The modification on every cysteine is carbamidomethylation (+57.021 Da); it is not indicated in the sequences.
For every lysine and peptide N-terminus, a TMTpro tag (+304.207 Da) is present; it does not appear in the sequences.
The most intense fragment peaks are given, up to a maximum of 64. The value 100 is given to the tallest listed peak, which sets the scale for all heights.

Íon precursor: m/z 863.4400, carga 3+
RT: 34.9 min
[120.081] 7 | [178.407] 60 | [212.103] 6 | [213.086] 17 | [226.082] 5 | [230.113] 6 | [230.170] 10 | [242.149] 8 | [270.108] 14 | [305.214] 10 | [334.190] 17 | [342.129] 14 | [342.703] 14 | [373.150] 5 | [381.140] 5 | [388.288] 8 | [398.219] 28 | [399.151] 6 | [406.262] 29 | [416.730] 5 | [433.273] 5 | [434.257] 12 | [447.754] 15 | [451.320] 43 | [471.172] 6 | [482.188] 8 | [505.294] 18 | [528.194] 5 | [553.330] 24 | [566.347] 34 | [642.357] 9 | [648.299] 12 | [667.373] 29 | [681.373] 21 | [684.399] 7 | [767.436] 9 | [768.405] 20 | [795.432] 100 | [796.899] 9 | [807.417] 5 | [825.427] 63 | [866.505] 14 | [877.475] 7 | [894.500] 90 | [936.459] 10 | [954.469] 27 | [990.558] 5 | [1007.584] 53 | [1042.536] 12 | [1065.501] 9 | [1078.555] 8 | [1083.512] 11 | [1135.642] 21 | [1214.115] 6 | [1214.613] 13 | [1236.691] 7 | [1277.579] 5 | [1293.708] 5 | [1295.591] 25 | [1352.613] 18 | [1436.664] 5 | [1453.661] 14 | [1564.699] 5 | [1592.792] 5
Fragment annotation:
451.320: y1 +K
566.347: y2 +D
681.373: y3 +D
768.405: y4 +S
825.427: y5 +G
954.469: y6 +E
1083.512: y7 +E
1295.591: y9 +PD
648.299: y9++
1352.613: y10 +G
1453.661: y11 +T
406.262: b1 +T
553.330: b2 +F
667.373: b3 +N
795.432: b4 +Q
894.500: b5 +V
1007.584: b6 +I
1135.642: b7 +Q
1236.691: b8 +T
1293.708: b9 +G
807.417: y5-H2O
936.459: y6-H2O
1065.501: y7-H2O
1277.579: y9-H2O
1564.699: y12-NH3
877.475: b5-NH3
990.558: b6-NH3
767.436: a4
866.505: a5
212.103: internal-QT-H2O
213.086: internal-PD
230.113: internal-QT
242.149: internal-IQ
270.108: internal-GPD
342.129: internal-PDE
399.151: internal-GPDE
471.172: internal-PDEE
528.194: internal-PDEEG
120.081: imm(F)
305.214: intact tag
Assignment: TFNQVIQTGPDEEGSDDK [0.99]
Chemical formula: C98[13C]14H176N24[15N]4O41
Precursor mass error: +3.2 ppm
Explained intensity: 74%
Bonds covered: 16 of 17
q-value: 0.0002
Protein match: Importin-7 (IPO7, O95373)
Position in protein: 587-604
Peptide ends: one end was not made by the enzyme
Order not fixed by the main ion series: P10-D11

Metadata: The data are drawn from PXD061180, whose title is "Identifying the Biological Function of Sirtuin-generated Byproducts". Taxonomy: Homo sapiens. Conditions of this sample: strain: HCT116; material: cell lysate; extract: soluble fraction after 48-58 °C heat gradient; multiplexed treatments: water control, O-acetyl-ADP-ribose, ADP-ribose, nicotinamide, NAD, AMP (1 mM each). Digestion: trypsin. Data were collected with HCD fragmentation on Orbitrap Fusion Lumos.